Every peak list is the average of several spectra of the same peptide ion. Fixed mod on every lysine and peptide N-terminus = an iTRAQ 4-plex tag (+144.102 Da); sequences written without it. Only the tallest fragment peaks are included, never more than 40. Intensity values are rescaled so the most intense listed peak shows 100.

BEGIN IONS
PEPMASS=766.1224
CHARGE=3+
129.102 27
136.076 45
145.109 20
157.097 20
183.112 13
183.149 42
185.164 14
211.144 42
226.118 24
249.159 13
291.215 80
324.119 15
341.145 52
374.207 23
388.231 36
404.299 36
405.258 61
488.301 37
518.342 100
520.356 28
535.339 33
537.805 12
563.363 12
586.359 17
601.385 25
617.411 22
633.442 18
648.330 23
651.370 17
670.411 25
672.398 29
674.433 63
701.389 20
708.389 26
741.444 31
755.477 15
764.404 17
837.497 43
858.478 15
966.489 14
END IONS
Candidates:
1. MLVLSAPLVVTGIWHMLK 0.90
Modified residues: only the fixed ones; Molecular formula: C103[13C]6H182N24[15N]2O23S2; Monoisotopic mass: 2295.3455 Da; Bonds covered: 7 of 17
Labelled peaks:
cleaved tag	145.109
y1+	291.215
y2+	404.299
b3+	488.301
y3+	535.339
b4+	601.385
b5-H2O+	670.411
y4+	672.398
b6-H2O+	741.444
y5+	858.478

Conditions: Source organism: Plasmodium falciparum. Fragmentation was carried out by HCD.